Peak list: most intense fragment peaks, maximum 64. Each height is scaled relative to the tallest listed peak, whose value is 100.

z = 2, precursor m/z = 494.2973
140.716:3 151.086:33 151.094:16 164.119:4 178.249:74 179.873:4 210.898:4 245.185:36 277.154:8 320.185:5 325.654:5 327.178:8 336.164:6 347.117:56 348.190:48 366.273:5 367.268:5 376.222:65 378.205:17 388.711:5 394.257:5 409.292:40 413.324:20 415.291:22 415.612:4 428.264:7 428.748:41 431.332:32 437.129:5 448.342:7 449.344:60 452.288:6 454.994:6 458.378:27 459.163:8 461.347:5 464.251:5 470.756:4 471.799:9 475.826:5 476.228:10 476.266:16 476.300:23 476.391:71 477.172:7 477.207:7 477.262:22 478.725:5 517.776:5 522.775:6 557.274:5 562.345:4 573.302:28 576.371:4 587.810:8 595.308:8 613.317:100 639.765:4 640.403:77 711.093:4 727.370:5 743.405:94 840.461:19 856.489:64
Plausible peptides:
1. IYAPQGLLL, 99%
Modifications: none | Precursor error: -0.0 ppm | Matched intensity: 29% | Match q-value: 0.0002 | Taxon: Homo sapiens | Residues whose order the peaks leave open: I1-Y2, P4-Q5, G6-L7
Explained peaks:
y2	245.185
b2	277.154
b3	348.190
y4	415.291
b5	573.302
y6	640.403
b7	743.405
b8	856.489

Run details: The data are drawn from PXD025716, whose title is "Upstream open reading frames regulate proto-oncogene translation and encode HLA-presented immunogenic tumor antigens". This one is from Homo sapiens. Sample details: material: CD34-enriched hematopoietic progenitor cells from mobilized blood; clinical group: benign (no hematological malignancy); extract: HLA class I peptides (W6/32 immunoaffinity); method: nano-LC-MS/MS, Orbitrap Fusion Lumos, CID, positive. The peptides were not produced by a protease digestion step. Note that fragmentation was by CID.